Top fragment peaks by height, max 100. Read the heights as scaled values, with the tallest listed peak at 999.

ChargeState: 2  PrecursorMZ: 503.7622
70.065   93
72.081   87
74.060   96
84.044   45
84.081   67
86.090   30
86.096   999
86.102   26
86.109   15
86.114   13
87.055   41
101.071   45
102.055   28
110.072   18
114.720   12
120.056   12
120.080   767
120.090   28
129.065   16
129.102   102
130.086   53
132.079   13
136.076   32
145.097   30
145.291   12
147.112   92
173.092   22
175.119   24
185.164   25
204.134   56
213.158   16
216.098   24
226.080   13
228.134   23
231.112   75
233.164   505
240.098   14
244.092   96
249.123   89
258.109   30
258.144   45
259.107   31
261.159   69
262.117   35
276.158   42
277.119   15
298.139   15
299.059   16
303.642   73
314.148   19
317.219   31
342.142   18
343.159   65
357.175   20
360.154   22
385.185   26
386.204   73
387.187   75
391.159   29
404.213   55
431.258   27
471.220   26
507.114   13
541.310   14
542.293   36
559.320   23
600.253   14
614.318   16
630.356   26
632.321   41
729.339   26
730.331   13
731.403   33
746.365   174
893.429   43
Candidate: LFNEVQEK
Confidence: 99%
Also possible: none in contention
Mass error: -3.2 ppm; Share of listed intensity explained: 76%; Cleavages seen: 6 of 7; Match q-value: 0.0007; Organism: Homo sapiens; Observed mass: 1005.510 Da
Identified fragments: imm. V 72.081, imm. E-H2O 84.044, imm. K-NH3 84.081, imm. L/I 86.096, imm. N 87.055, imm. Q 101.071, imm. E 102.055, imm. F 120.080, y1-H2O 129.102, y1-NH3 130.086, y1 147.112, internal-NE-CO 216.098, internal-NE-H2O 226.080, internal-VQ 228.134, a2 233.164, internal-QE-H2O 240.098, internal-NE 244.092, internal-QE 258.109, y2-H2O 258.144, b2 261.159, internal-FN 262.117, y2 276.158, internal-NEV 343.159, internal-EVQ 357.175, y3-H2O 386.204, y3-NH3 387.187, internal-FNE 391.159, y3 404.213, internal-NEVQ 471.220, y5-H2O 614.318, y5 632.321, y6-NH3 729.339, y6 746.365, y7 893.429

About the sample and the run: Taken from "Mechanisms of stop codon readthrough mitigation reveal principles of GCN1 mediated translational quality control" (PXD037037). The study covers Caenorhabditis elegans and Homo sapiens. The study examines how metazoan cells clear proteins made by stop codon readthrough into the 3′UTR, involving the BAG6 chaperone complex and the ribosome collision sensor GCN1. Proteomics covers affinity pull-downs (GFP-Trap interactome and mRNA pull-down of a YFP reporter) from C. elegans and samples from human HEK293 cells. Digestion: trypsin. Which instrument and fragmentation? Q Exactive HF and HCD.